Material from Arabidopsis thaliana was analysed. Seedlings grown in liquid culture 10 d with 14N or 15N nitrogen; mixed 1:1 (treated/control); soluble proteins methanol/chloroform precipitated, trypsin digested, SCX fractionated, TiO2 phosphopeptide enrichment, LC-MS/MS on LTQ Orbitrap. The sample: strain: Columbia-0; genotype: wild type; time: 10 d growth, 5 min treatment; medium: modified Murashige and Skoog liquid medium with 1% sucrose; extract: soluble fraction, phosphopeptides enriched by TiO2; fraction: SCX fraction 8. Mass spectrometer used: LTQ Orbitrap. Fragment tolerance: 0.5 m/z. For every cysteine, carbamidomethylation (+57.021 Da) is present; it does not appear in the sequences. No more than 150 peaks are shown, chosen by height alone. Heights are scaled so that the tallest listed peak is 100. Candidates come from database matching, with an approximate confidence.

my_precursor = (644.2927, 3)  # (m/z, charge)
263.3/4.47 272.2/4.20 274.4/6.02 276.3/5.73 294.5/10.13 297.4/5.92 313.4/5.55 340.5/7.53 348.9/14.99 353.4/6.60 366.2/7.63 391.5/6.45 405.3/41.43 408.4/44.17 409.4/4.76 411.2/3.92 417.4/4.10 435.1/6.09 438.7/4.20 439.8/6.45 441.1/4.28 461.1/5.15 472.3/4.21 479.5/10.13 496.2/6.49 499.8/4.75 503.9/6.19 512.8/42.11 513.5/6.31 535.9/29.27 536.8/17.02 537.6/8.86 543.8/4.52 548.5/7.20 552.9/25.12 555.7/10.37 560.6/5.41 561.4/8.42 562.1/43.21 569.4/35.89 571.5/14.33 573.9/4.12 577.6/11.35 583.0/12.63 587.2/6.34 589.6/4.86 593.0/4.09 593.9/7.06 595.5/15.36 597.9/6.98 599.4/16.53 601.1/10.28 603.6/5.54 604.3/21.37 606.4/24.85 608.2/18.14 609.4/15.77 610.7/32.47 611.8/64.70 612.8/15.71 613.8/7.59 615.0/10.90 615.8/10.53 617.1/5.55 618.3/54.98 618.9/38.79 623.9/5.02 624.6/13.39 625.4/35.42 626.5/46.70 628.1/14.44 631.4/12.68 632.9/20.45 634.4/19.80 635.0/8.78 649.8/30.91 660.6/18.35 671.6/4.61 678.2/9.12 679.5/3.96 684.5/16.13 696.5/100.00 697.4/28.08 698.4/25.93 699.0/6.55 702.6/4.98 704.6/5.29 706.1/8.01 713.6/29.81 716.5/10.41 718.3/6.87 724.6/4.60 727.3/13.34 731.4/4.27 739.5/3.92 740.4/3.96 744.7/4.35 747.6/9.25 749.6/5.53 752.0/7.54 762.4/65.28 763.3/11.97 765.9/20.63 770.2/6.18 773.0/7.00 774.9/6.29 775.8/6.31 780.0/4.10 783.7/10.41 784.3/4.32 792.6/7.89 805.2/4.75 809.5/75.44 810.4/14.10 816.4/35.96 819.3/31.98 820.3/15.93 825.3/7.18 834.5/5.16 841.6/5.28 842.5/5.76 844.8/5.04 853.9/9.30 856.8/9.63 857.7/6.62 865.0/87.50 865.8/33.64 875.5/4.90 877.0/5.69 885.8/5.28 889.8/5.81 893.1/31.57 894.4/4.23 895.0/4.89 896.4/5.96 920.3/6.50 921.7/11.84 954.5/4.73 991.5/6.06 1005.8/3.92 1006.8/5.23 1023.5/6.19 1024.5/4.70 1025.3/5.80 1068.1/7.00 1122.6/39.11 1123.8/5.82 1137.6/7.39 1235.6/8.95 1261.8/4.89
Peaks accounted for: 408.4 y3 +NFK, 479.5 y4 +A, 696.5 y6 +CG, 348.9 y6^2, 809.5 y7 +L, 405.3 y7^2, 631.4 y11^2, 816.4 y14^2 +RVD, 865.0 y15^2 +P, 1023.5 b9, 1122.6 b10 +V, 562.1 b10^2, 1235.6 b11 +L, 618.3 b11^2, 762.4 b14^2 +CGA, 819.3 b15^2 +N, 893.1 b16^2 +F, 276.3 y2-18, 739.5 b7-98, 552.9 b10-18^2, 569.4 b11-98^2, 678.2 b13-98^2, 713.6 b14-98^2, 272.2 a3, 611.8 parent-98^3, 409.4 y3 M+1, 697.4 y6 M+1, 810.4 y7 M+1
Putative peptide: AMPRVDS(+79.97)EGVLCGANFK (confidence 0.99)
Modifications: phosphorylation on S7; Molecular formula: C78H128N23O28PS2; Explained intensity: 43%; Bond coverage: 10 of 16; Measured neutral mass: 1929.856 Da